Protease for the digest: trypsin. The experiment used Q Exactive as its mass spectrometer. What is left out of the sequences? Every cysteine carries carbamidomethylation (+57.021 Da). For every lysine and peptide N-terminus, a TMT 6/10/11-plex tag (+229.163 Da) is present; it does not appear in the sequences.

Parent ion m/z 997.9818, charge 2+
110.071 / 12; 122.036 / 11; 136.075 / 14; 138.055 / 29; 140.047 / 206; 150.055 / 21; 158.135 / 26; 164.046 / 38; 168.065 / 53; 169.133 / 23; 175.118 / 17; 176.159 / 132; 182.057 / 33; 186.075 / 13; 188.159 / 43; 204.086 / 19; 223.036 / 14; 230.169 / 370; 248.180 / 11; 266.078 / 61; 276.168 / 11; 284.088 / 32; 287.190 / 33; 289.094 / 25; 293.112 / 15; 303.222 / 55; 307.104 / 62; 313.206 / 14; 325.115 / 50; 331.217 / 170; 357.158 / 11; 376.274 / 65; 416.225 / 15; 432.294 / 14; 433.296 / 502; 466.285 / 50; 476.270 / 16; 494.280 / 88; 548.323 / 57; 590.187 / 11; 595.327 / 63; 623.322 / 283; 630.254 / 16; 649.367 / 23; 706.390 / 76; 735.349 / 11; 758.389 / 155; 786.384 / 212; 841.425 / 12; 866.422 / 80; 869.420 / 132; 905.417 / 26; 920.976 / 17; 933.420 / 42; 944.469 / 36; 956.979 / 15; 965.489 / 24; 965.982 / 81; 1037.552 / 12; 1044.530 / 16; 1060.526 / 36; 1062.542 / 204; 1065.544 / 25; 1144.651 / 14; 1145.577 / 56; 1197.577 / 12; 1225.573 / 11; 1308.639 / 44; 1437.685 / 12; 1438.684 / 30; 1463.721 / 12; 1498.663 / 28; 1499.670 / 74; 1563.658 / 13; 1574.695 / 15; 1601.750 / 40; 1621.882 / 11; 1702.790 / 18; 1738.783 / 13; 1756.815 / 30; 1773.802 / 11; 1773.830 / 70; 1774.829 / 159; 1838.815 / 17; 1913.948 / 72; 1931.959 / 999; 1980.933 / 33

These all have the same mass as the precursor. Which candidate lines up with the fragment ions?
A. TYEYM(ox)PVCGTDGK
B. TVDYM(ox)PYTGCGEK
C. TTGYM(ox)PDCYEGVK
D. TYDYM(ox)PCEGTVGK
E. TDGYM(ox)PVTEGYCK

The answer is A. Count the b and y ions that match: 13 for A, 2 for B, 2 for C, 4 for D and 2 for E.

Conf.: very high
Ion assignments: {"376.27": "y1", "433.30": "y2", "548.32": "y3", "649.37": "y4", "706.39": "y5", "866.42": "y6", "965.49": "y7", "1062.54": "y8", "331.22": "b1", "494.28": "b2", "623.32": "b3", "786.38": "b4", "933.42": "b5", "1044.53": "y8-H2O", "1145.58": "y9-CH4SO", "1308.64": "y10-CH4SO", "1437.69": "y11-CH4SO", "476.27": "b2-H2O", "869.42": "b5-CH4SO", "1065.54": "b7-CH4SO", "1225.57": "b8-CH4SO", "1498.66": "b11-CH4SO", "303.22": "a1", "466.29": "a2", "595.33": "a3", "758.39": "a4", "965.98": "p-CH4SO 2+", "357.16": "int. PVC", "630.25": "int. PVCGTD", "136.08": "imm(Y)", "230.17": "cleaved tag"}